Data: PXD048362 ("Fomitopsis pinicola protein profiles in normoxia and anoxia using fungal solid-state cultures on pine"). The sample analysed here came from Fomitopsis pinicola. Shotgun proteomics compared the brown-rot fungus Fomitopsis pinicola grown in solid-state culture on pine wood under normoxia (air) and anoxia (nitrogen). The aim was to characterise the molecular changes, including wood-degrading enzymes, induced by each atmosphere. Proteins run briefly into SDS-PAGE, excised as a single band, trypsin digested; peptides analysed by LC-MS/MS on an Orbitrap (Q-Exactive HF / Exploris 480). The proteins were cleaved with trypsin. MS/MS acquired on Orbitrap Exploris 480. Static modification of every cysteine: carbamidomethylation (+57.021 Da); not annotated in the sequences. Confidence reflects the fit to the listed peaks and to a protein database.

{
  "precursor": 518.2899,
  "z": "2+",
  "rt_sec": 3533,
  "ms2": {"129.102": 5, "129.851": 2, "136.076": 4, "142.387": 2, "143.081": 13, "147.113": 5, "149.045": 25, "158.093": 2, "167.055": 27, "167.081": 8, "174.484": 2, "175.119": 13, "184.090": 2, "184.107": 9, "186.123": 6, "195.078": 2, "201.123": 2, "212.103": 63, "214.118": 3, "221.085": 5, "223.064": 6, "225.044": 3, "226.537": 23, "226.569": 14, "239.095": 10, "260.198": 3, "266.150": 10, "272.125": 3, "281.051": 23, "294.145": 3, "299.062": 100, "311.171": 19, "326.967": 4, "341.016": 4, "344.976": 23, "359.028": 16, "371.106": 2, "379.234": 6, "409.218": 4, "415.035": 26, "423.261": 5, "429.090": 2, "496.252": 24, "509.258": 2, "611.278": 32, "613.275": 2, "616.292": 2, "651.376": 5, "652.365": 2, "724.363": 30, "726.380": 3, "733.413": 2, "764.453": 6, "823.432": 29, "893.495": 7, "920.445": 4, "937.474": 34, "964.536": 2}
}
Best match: AAELDIYLK - 90%
Modifications: none | Matched intensity: 9% | Cleavages seen: 7 of 8 | Source protein: amidase (FOMPIDRAFT_1113035, S8EMD2) | Position in protein: 107-115 | Residues the ladder does not order: D5-I6
Ions assigned: y1-H2O 129.102, imm. Y 136.076, b2 143.081, y1 147.113, y2 260.198, b3 272.125, y3 423.261, y5 651.376, y6 764.453, y7 893.495, y8 964.536